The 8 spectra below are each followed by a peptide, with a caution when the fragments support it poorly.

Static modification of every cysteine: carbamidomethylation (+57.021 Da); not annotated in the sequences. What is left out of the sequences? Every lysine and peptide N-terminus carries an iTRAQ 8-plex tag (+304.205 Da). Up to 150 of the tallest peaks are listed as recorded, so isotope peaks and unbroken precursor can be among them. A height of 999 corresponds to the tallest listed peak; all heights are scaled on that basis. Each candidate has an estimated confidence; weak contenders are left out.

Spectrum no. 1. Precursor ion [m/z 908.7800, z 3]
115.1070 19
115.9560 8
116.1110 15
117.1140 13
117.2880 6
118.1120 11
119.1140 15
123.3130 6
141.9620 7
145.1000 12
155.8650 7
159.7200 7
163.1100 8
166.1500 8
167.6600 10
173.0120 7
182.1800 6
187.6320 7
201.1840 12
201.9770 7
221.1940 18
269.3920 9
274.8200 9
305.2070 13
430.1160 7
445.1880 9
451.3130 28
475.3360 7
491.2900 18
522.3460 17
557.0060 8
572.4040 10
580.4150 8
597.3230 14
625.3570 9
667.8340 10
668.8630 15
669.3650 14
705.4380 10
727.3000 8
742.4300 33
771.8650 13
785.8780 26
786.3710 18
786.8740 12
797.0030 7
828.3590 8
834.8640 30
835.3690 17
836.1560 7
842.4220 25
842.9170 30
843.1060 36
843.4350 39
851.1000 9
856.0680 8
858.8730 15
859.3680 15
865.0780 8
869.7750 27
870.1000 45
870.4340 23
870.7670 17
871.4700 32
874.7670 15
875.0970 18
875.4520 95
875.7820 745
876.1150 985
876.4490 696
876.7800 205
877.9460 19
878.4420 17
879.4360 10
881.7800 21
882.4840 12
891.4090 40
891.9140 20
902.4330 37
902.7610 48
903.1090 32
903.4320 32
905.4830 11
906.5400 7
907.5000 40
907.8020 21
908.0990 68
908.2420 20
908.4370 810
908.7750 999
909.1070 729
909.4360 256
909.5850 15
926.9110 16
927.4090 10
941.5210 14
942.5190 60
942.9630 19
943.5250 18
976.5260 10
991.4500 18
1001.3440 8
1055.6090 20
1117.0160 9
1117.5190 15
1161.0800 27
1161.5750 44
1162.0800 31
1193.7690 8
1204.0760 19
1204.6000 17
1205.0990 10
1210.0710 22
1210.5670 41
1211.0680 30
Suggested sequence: WITNS(+79.97)NEASSGHIAEGYAK via the M+1 peak
Estimated probability: 0.30
Other possibilities: WITNSNEAS(+79.97)SGHIAEGYAK via the M+1 peak [0.25]; WIT(+79.97)NSNEASSGHIAEGYAK via the M+1 peak [0.20]; WITNSNEASS(+79.97)GHIAEGYAK via the M+1 peak [0.10]; other [0.15]
These differ only in where the modification sits.
Explained peaks under the best match:
m/z 115.1070: reporter ion
m/z 116.1110: reporter ion
m/z 117.1140: reporter ion
m/z 118.1120: reporter ion
m/z 119.1140: reporter ion
m/z 451.3130: y1
m/z 491.2900: b1
m/z 522.3460: y2
m/z 625.3570: y9++
m/z 668.8630: y10++
m/z 669.3650: y10++ isotope
m/z 742.4300: y4
m/z 785.8780: b12-H3PO4++
m/z 834.8640: b12++
m/z 835.3690: b12++ isotope
m/z 842.4220: b13-H3PO4++
m/z 842.9170: b13-H3PO4++ isotope
m/z 871.4700: y5
m/z 875.7820: prec-H3PO4+++
m/z 876.1150: prec-H3PO4+++ isotope
m/z 876.4490: prec-H3PO4+++ 2nd isotope
m/z 876.7800: prec-H3PO4+++ 3rd isotope
m/z 877.9460: b14-H3PO4++
m/z 878.4420: b14-H3PO4++ isotope
m/z 891.4090: b13++
m/z 891.9140: b13++ isotope
m/z 902.4330: prec-H2O+++
m/z 902.7610: prec-H2O+++ isotope
m/z 926.9110: b14++
m/z 927.4090: b14++ isotope
m/z 942.5190: y6
m/z 943.5250: y6 isotope
m/z 991.4500: b15++
m/z 1055.6090: y7
m/z 1117.0160: y18++
m/z 1117.5190: y18++ isotope

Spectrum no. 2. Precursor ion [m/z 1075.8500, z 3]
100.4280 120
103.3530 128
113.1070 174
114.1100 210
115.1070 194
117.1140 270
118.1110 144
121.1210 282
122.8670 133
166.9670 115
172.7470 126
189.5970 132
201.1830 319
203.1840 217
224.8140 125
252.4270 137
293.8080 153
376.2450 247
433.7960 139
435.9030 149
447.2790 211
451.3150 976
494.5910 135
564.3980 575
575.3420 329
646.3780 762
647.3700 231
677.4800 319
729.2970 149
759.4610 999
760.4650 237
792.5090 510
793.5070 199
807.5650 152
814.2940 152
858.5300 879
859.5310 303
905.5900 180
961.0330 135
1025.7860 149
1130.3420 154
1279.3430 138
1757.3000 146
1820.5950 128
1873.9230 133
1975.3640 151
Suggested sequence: AAQAIVGS(+79.97)EDGSDVEDM(+15.99)DEIDLLK via the M+1 peak
Estimated probability: 0.60
Other possibilities: AAQAIVGSEDGS(+79.97)DVEDM(+15.99)DEIDLLK via the M+1 peak [0.30]
These differ only in where the modification sits.
Explained peaks under the best match:
m/z 113.1070: reporter ion
m/z 114.1100: reporter ion
m/z 115.1070: reporter ion
m/z 117.1140: reporter ion
m/z 118.1110: reporter ion
m/z 121.1210: reporter ion
m/z 376.2450: b1
m/z 447.2790: b2
m/z 451.3150: y1
m/z 564.3980: y2
m/z 575.3420: b3
m/z 646.3780: b4
m/z 677.4800: y3
m/z 759.4610: b5
m/z 760.4650: b5 isotope
m/z 792.5090: y4
m/z 793.5070: y4 isotope
m/z 858.5300: b6
m/z 859.5310: b6 isotope
m/z 905.5900: y5

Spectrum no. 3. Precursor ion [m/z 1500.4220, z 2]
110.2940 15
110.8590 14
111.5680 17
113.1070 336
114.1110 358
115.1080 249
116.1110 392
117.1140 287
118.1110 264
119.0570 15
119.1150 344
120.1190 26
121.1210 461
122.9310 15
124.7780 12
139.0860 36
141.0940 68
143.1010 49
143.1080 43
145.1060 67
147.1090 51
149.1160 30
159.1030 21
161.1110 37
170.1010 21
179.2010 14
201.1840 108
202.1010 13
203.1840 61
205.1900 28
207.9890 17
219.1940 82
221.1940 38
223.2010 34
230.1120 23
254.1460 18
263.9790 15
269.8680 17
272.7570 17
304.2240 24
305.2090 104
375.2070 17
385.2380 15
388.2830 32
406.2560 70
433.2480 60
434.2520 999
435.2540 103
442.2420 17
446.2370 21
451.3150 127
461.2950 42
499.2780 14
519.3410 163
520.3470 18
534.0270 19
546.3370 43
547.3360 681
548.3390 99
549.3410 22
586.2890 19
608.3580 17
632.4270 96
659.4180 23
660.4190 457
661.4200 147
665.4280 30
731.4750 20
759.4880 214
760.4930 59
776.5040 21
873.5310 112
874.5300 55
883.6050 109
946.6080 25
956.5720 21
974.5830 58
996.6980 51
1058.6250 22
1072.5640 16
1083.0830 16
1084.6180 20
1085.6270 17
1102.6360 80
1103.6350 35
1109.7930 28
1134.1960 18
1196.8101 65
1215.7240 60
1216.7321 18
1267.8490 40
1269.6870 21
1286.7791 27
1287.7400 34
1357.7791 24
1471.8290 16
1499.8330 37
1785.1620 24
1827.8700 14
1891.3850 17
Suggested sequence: EIIVNTQLAANFLASLLKK via the M+1 peak
Estimated probability: 0.98
Other possibilities: none
Explained peaks:
m/z 113.1070: reporter ion
m/z 114.1110: reporter ion
m/z 115.1080: reporter ion
m/z 116.1110: reporter ion
m/z 117.1140: reporter ion
m/z 118.1110: reporter ion
m/z 119.1150: reporter ion
m/z 120.1190: reporter ion
m/z 121.1210: reporter ion
m/z 230.1120: internal TQ
m/z 305.2090: intact tag
m/z 406.2560: a1
m/z 434.2520: b1
m/z 435.2540: b1 isotope
m/z 446.2370: internal ANFL
m/z 451.3150: y1
m/z 519.3410: a2
m/z 520.3470: a2 isotope
m/z 547.3360: b2
m/z 548.3390: b2 isotope
m/z 549.3410: b2 2nd isotope
m/z 632.4270: a3
m/z 660.4190: b3
m/z 661.4200: b3 isotope
m/z 759.4880: b4
m/z 760.4930: b4 isotope
m/z 873.5310: b5
m/z 874.5300: b5 isotope
m/z 883.6050: y2
m/z 956.5720: b6-H2O
m/z 974.5830: b6
m/z 996.6980: y3
m/z 1084.6180: b7-H2O
m/z 1085.6270: b7-H2O isotope
m/z 1102.6360: b7
m/z 1103.6350: b7 isotope
m/z 1109.7930: y4
m/z 1196.8101: y5
m/z 1215.7240: b8
m/z 1216.7321: b8 isotope
m/z 1267.8490: y6
m/z 1357.7791: b10
m/z 1471.8290: b11

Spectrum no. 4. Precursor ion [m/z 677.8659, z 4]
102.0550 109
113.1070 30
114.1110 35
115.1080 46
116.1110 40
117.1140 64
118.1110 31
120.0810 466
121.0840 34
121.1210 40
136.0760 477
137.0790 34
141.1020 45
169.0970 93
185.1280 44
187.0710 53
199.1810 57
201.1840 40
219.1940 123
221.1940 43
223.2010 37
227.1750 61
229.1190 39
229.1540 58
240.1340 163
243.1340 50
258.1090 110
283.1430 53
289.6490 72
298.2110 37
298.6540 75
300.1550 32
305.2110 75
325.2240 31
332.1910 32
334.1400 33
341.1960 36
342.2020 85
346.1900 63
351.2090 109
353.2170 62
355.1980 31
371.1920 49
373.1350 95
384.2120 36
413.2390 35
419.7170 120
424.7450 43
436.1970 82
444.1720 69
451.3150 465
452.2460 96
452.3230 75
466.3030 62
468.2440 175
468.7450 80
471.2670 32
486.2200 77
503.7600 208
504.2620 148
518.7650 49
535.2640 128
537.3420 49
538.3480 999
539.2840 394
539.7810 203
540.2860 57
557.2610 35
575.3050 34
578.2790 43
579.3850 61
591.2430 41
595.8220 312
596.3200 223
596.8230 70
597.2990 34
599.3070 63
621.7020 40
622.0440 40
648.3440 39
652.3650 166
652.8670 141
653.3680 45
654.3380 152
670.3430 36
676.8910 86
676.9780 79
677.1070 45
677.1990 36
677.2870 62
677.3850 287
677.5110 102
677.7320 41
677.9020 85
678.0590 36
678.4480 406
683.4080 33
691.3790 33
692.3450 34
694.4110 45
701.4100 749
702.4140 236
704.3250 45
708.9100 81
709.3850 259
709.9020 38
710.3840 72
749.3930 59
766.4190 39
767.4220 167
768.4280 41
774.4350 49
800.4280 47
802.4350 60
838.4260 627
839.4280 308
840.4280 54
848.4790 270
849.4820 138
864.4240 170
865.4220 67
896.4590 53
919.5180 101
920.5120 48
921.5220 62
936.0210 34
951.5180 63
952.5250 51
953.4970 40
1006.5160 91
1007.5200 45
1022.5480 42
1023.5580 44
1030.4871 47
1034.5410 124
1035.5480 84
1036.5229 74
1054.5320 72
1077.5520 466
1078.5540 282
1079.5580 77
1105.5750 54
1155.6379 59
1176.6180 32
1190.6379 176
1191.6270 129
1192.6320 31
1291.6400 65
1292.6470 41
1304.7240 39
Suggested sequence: M(+15.99)GSIEPAAILLDAADAFYSK via the M+1 peak
Estimated probability: 0.99
Other possibilities: none
Explained peaks:
m/z 102.0550: imm. E
m/z 113.1070: reporter ion
m/z 114.1110: reporter ion
m/z 115.1080: reporter ion
m/z 116.1110: reporter ion
m/z 117.1140: reporter ion
m/z 118.1110: reporter ion
m/z 121.1210: reporter ion
m/z 136.0760: imm. Y
m/z 137.0790: imm. Y isotope
m/z 141.1020: internal PA-CO
m/z 169.0970: internal PA
m/z 185.1280: internal AI
m/z 187.0710: internal DA
m/z 199.1810: internal IL-CO
m/z 227.1750: internal IL
m/z 229.1190: internal LD
m/z 240.1340: internal PAA
m/z 243.1340: internal IE
m/z 258.1090: internal DAA
m/z 298.2110: internal AIL
m/z 300.1550: internal LDA
m/z 305.2110: intact tag
m/z 334.1400: internal DAF
m/z 342.2020: y3-H2O++
m/z 351.2090: y3++
m/z 353.2170: internal PAAI
m/z 371.1920: internal LDAA
m/z 373.1350: internal DAAD
m/z 413.2390: internal LLDA
m/z 424.7450: y4++
m/z 451.3150: y1
m/z 452.2460: b1
m/z 466.3030: internal PAAIL
m/z 538.3480: y2
m/z 579.3850: internal PAAILL
m/z 683.4080: y3-H2O
m/z 691.3790: b4-H2O
m/z 701.4100: y3
m/z 702.4140: y3 isotope
m/z 709.3850: b4
m/z 710.3840: b4 isotope
m/z 838.4260: b5
m/z 839.4280: b5 isotope
m/z 840.4280: b5 2nd isotope
m/z 848.4790: y4
m/z 849.4820: y4 isotope
m/z 919.5180: y5
m/z 1006.5160: b7
m/z 1007.5200: b7 isotope
m/z 1034.5410: y6
m/z 1035.5480: y6 isotope
m/z 1077.5520: b8
m/z 1078.5540: b8 isotope
m/z 1079.5580: b8 2nd isotope
m/z 1105.5750: y7
m/z 1176.6180: y8
m/z 1190.6379: b9
m/z 1291.6400: y9
m/z 1292.6470: y9 isotope

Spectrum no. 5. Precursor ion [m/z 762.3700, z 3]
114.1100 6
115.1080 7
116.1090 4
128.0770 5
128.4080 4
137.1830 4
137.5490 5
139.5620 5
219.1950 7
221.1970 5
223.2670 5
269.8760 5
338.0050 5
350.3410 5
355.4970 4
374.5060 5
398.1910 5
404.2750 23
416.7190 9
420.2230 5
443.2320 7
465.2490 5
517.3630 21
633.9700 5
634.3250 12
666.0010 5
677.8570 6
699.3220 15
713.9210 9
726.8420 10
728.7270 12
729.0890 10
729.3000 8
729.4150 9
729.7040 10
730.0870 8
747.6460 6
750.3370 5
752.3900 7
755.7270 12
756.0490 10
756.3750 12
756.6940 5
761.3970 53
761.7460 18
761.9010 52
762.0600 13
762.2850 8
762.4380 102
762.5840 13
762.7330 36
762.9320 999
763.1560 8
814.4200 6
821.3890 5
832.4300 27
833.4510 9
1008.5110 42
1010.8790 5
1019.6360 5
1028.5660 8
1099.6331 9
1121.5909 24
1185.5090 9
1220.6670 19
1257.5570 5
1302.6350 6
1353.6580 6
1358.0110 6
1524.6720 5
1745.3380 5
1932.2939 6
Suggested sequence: AEEPTPVATDNS(+79.97)LTEVAR via the M+1 peak
Estimated probability: 0.30
Other possibilities: AEEPTPVATDNSLT(+79.97)EVAR via the M+1 peak [0.15]; AEEPTPVAT(+79.97)DNSLTEVAR via the M+1 peak [0.05]; other [0.50]
These differ only in where the modification sits.
Explained peaks under the best match:
m/z 114.1100: reporter ion
m/z 115.1080: reporter ion
m/z 116.1090: reporter ion
m/z 634.3250: b3
m/z 677.8570: y13-H3PO4++
m/z 726.8420: y13++
m/z 756.0490: prec-H2O+++
m/z 814.4200: b5-H2O
m/z 832.4300: b5
m/z 1028.5660: b7
m/z 1185.5090: y10

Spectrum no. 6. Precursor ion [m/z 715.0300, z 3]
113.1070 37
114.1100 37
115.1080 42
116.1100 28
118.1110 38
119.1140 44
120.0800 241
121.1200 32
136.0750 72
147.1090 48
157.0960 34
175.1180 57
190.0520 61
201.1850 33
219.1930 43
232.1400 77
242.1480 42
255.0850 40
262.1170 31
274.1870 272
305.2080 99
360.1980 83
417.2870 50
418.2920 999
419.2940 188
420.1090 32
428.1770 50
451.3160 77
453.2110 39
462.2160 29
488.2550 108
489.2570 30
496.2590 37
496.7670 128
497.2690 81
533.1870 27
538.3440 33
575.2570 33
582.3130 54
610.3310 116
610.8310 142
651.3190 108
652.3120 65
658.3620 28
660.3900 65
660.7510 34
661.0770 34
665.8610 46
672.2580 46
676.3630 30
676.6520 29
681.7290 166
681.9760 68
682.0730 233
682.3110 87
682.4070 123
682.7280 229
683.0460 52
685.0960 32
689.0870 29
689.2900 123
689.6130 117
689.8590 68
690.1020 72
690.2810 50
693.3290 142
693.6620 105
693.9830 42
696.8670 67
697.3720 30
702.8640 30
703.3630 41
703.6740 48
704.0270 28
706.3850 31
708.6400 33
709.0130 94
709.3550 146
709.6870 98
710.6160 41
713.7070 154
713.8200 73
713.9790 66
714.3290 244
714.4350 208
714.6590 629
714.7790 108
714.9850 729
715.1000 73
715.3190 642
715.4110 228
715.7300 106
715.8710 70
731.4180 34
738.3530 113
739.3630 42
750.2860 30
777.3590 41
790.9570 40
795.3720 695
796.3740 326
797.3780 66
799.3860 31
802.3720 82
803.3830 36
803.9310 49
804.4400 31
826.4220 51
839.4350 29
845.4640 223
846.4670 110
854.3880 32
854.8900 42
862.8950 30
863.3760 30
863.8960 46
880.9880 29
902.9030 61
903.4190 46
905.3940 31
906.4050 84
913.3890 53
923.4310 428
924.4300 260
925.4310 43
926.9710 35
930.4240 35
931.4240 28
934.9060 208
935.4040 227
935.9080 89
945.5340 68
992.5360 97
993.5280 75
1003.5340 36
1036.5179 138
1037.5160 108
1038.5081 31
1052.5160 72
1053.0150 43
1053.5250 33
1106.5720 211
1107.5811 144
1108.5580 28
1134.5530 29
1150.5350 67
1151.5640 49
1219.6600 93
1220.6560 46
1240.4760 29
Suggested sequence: IPDTNFNLQGSYQQGR via the M+1 peak
Estimated probability: 0.99
Other possibilities: none
Explained peaks:
m/z 113.1070: reporter ion
m/z 114.1100: reporter ion
m/z 115.1080: reporter ion
m/z 116.1100: reporter ion
m/z 118.1110: reporter ion
m/z 119.1140: reporter ion
m/z 121.1200: reporter ion
m/z 136.0750: imm. Y
m/z 175.1180: y1
m/z 232.1400: y2
m/z 242.1480: internal LQ
m/z 262.1170: internal NF
m/z 360.1980: y3
m/z 418.2920: b1
m/z 419.2940: b1 isotope
m/z 428.1770: internal PDTN
m/z 453.2110: y8-H2O++
m/z 462.2160: y8++
m/z 488.2550: y4
m/z 489.2570: y4 isotope
m/z 651.3190: y5
m/z 689.2900: internal PDTNFN
m/z 709.0130: prec-NH3+++
m/z 731.4180: b4
m/z 738.3530: y6
m/z 739.3630: y6 isotope
m/z 777.3590: y7-H2O
m/z 795.3720: y7
m/z 796.3740: y7 isotope
m/z 797.3780: y7 2nd isotope
m/z 845.4640: b5
m/z 846.4670: b5 isotope
m/z 854.3880: y15-NH3++
m/z 854.8900: y15-NH3++ isotope
m/z 862.8950: y15++
m/z 906.4050: y8-NH3
m/z 923.4310: y8
m/z 924.4300: y8 isotope
m/z 925.4310: y8 2nd isotope
m/z 992.5360: b6
m/z 1036.5179: y9
m/z 1037.5160: y9 isotope
m/z 1106.5720: b7
m/z 1107.5811: b7 isotope
m/z 1219.6600: b8
m/z 1220.6560: b8 isotope

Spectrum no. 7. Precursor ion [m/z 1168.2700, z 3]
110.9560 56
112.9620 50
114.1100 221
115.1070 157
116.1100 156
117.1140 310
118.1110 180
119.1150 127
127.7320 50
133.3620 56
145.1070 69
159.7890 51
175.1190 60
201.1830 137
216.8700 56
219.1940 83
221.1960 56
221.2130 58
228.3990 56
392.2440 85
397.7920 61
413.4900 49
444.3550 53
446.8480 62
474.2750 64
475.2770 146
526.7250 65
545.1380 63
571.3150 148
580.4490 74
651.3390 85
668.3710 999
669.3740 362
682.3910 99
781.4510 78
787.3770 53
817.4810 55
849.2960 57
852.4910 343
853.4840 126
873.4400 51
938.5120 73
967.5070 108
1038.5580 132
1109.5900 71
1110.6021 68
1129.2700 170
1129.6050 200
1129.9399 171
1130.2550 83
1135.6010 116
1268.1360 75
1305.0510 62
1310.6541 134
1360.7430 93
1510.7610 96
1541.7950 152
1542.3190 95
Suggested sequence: ST(+79.97)EVLKDGTGISDSLSNAADALPPPTTR via the M+1 peak
Estimated probability: 0.55
Other possibilities: STEVLKDGTGIS(+79.97)DSLSNAADALPPPTTR via the M+1 peak [0.10]; S(+79.97)TEVLKDGTGISDSLSNAADALPPPTTR via the M+1 peak [0.10]; STEVLKDGT(+79.97)GISDSLSNAADALPPPTTR via the M+1 peak [0.05]; other [0.20]
These differ only in where the modification sits.
Explained peaks under the best match:
m/z 114.1100: reporter ion
m/z 115.1070: reporter ion
m/z 116.1100: reporter ion
m/z 117.1140: reporter ion
m/z 118.1110: reporter ion
m/z 119.1150: reporter ion
m/z 175.1190: y1
m/z 392.2440: b1
m/z 474.2750: y4
m/z 475.2770: b2-H3PO4
m/z 571.3150: y5
m/z 651.3390: y6-NH3
m/z 668.3710: y6
m/z 669.3740: y6 isotope
m/z 682.3910: b7-H3PO4++
m/z 781.4510: y7
m/z 852.4910: y8
m/z 967.5070: y9
m/z 1038.5580: y10
m/z 1109.5900: y11
m/z 1110.6021: y11 isotope
m/z 1268.1360: b19++
m/z 1310.6541: y13
m/z 1510.7610: y15

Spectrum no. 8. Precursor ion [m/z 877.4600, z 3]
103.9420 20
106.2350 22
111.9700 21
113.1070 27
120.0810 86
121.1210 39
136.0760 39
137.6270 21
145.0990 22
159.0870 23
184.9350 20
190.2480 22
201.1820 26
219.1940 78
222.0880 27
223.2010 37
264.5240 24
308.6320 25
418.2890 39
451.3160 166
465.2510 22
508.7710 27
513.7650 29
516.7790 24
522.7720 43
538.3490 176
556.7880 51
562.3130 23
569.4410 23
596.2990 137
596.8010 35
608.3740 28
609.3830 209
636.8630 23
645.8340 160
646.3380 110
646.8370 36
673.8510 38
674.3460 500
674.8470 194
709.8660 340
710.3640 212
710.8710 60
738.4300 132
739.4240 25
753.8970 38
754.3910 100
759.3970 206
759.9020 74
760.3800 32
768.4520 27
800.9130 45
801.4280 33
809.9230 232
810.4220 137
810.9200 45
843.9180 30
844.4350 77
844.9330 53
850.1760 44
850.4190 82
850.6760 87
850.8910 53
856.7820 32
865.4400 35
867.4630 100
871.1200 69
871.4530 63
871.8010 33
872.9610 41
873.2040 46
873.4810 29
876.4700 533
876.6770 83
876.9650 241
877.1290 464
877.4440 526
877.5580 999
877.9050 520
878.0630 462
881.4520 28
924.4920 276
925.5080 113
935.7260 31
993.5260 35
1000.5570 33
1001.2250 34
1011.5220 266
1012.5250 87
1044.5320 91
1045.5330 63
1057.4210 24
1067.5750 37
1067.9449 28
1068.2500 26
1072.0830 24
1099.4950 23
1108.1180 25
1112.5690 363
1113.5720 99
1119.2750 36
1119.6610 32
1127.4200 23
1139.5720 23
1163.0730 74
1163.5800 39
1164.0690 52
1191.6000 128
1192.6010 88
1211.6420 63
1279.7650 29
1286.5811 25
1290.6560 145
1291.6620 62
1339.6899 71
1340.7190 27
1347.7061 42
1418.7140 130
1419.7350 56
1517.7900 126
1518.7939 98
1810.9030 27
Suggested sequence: LGFDGSYFVGAVTSGEEASK via the M+1 peak
Estimated probability: 0.90
Other possibilities: none
Explained peaks:
m/z 113.1070: reporter ion
m/z 121.1210: reporter ion
m/z 136.0760: imm. Y
m/z 418.2890: b1
m/z 451.3160: y1
m/z 538.3490: y2
m/z 556.7880: y8++
m/z 609.3830: y3
m/z 738.4300: y4
m/z 867.4630: y5
m/z 871.1200: prec-H2O+++
m/z 871.4530: prec-H2O+++ isotope
m/z 881.4520: b6
m/z 924.4920: y6
m/z 993.5260: y7-H2O
m/z 1011.5220: y7
m/z 1012.5250: y7 isotope
m/z 1044.5320: b7
m/z 1045.5330: b7 isotope
m/z 1112.5690: y8
m/z 1113.5720: y8 isotope
m/z 1191.6000: b8
m/z 1192.6010: b8 isotope
m/z 1211.6420: y9
m/z 1290.6560: b9
m/z 1291.6620: b9 isotope
m/z 1339.6899: y11
m/z 1347.7061: b10
m/z 1418.7140: b11
m/z 1517.7900: b12
m/z 1518.7939: b12 isotope

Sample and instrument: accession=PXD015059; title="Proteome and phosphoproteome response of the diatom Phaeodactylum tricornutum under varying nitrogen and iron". The sample material stems from Phaeodactylum tricornutum. Peptides were produced with trypsin as the protease. Spectra were acquired on LTQ Orbitrap Velos.